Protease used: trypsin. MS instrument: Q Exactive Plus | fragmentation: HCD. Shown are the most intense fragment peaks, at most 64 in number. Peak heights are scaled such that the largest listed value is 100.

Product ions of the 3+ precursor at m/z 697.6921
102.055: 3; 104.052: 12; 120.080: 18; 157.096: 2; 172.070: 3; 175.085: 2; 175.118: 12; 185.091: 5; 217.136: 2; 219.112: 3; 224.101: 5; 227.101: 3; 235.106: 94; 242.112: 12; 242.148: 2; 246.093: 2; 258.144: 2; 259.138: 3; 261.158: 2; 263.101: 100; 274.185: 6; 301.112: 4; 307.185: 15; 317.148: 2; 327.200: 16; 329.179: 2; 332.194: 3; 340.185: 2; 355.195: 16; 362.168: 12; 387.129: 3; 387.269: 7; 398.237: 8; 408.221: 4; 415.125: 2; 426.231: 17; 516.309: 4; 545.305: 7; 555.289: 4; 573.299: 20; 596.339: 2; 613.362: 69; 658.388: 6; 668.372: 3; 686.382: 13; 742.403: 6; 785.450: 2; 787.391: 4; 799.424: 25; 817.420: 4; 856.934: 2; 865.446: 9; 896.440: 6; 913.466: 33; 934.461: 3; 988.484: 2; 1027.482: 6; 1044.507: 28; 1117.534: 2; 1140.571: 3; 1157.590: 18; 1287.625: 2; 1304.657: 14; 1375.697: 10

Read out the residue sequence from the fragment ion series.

From precursor m/z 697.6921 and charge 3+, the neutral mass comes to 2090.054 Da.

The y-ion series, read from the C-terminus, with a start of 19.018 (water plus a proton):
y1 175.118: +156.100 = R
y2 274.185: +99.067 = V
y3 387.269: +113.084 = L/I
y4 516.309: +129.040 = E
y5 613.362: +97.053 = P
y6 742.403: +129.041 = E
y7 799.424: +57.021 = G
y8 913.466: +114.042 = N
y9 1044.507: +131.041 = M
y10 1157.590: +113.083 = L/I
y11 1304.657: +147.067 = F
y12 1375.697: +71.040 = A
The gap from the last y ion to the whole peptide (MH+) is 715.36, which corresponds to a stretch of undetermined residues

b ladder, starting at 1.007 for a proton, read from the N-terminus:
b2 263.101: +262.094 = perhaps D + F, or M + M (order unknown)
b3 362.168: +99.067 = V
b ion 787.391: +425.223 = a stretch of undetermined residues
b ion 934.461: +147.070 = F

b 362.168 plus y 1375.697 differs from the neutral mass plus two protons by 354.20 = a stretch of undetermined residues

These singly charged ions give only part of the sequence: <262.094>V<354.20>AFLMNGEPELVR. L = Leu or Ile.

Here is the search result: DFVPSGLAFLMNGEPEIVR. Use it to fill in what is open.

DF accounts for the 262.094 gap (calc. 262.095).
PSGL accounts for the 354.20 gap (calc. 354.190).
The whole peptide comes to 2090.051 Da, against 2090.054 measured.

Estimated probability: 0.99
Annotated peaks: b2 = 263.101, a2 = 235.106, y5 = 613.362, y8 = 913.466, y9 = 1044.507, y7 = 799.424, PSGLAF internal = 573.299, immonium F = 120.080, y10 = 1157.590, PSGLA internal = 426.231, PSGL internal = 355.195, y5^2 = 307.185, y11 = 1304.657, PSG internal = 242.112, immonium M = 104.052, y1 = 175.118, b3 = 362.168, y12 = 1375.697, y16^2 = 865.446, y3 = 387.269, y9-NH3 = 1027.482, y8-NH3 = 896.440, y6 = 742.403, y2 = 274.185, PS internal = 185.091, PSG-H2O internal = 224.101, NGE internal = 301.112, b8 = 787.391, y4 = 516.309, EP internal = 227.101, LAF internal = 332.194, b9 = 934.461, NG internal = 172.070, immonium E = 102.055, y10-NH3 = 1140.571, AF internal = 219.112, y16-NH3^2 = 856.934, PS-CO internal = 157.096, y5-NH3 = 596.339, SGL internal = 258.144, GLA internal = 242.148, y11-NH3 = 1287.625, PEI internal = 340.185, FL internal = 261.158, SGLA internal = 329.179